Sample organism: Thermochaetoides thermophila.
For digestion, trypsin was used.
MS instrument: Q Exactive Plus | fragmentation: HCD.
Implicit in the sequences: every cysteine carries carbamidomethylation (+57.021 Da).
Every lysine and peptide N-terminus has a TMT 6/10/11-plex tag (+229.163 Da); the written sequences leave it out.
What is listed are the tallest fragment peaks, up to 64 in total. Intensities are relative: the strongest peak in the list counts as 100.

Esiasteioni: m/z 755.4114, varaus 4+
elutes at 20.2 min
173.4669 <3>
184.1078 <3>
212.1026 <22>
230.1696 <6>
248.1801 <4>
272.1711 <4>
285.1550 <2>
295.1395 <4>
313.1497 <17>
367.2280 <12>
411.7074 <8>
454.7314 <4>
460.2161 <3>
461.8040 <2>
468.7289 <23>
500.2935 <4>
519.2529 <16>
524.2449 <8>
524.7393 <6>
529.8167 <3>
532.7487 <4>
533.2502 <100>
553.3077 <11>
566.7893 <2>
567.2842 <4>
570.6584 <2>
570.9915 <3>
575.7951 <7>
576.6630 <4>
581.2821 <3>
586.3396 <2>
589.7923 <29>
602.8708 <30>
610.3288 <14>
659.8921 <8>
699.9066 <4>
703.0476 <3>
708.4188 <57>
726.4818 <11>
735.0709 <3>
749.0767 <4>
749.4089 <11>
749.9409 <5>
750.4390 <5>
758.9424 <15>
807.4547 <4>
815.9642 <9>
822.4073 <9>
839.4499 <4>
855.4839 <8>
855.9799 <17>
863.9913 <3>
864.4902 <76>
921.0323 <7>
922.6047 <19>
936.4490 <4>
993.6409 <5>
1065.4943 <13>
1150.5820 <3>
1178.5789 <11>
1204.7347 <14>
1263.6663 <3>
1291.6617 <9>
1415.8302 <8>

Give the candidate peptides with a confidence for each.
1) HWGPDNELLPNTPNPNAPVPKPR [99%]

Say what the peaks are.
533.2502 b7++, 864.4902 y14++, 708.4188 y11++, 602.8708 y9++, 589.7923 b8++, 468.7289 b6++, 212.1026 internal PN, 922.6047 y6, 855.9799 y14-NH3++, 313.1497 internal PNT, 758.9424 y12++, 610.3288 b3, 1204.7347 y9, 1065.4943 b7, 367.2280 b1, 726.4818 y4, 553.3077 b2, 1178.5789 b8, 815.9642 y13++, 1291.6617 b9, 822.4073 b5, 1415.8302 y11, 411.7074 b5++, 659.8921 y10++, 524.2449 b7-H2O++, 855.4839 y14-H2O++, 921.0323 y15++, 524.7393 b7-NH3++, 230.1696 cleaved tag, 993.6409 y7, 750.4390 y12-H2O++ M+1, 749.9409 y12-H2O++, 807.4547 y13-NH3++, 272.1711 y2, 699.9066 y11-NH3++, 936.4490 b6, 295.1395 internal PNT-H2O, 576.6630 y14+++, 581.2821 b8-NH3++, 1150.5820 a8, 460.2161 b6-NH3++, 184.1078 internal PN-CO, 1263.6663 a9, 461.8040 y6++

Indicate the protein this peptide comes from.
Uncharacterized protein (CTHT_0054070, G0SBM1, Chaetomium thermophilum), residues 388 to 410.

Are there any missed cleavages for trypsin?
No site was missed.

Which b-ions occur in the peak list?
b1, b2, b3, b5, b6, b7, b8 and b9.

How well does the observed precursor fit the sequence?
The m/z calculates to 755.4133, so the error is -2.5 ppm.